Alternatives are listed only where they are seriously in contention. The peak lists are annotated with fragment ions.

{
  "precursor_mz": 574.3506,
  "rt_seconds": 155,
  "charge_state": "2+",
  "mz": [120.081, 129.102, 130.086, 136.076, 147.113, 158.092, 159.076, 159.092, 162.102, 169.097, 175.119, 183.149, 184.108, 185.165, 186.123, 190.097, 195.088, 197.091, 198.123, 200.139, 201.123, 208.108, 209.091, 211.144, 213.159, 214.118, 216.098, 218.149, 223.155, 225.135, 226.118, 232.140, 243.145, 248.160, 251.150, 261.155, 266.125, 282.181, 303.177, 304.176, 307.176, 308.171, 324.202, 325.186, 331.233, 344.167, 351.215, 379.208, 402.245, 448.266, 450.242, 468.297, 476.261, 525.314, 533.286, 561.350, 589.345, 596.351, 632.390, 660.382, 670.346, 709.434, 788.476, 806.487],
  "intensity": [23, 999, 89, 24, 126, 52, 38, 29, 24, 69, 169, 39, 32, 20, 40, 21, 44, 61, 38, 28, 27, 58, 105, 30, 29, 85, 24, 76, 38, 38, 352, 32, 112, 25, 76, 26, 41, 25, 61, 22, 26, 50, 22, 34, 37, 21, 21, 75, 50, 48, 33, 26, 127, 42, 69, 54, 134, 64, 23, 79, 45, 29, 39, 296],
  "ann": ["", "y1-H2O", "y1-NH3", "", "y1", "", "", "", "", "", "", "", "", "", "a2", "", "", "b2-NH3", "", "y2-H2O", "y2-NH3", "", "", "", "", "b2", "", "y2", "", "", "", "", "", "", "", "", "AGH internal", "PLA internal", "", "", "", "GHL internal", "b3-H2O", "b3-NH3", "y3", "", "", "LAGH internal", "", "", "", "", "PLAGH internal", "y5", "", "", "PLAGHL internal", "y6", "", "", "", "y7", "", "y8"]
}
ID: VNKPLAGHLAK (high, 99%)
Modifications: none | Formula: C52H90N16O13 | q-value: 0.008 | From protein: Large ribosomal subunit protein uL3 (rplC, A0A5S4EL22) | Measured neutral mass: 1146.687 Da

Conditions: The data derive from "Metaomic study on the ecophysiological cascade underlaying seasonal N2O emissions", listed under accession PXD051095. Sample details: organism: wastewater treatment plant microbial community; extract: total protein, tryptic peptides. The digestion used trypsin. Spectra were acquired by HCD fragmentation; the instrument was Q Exactive Plus.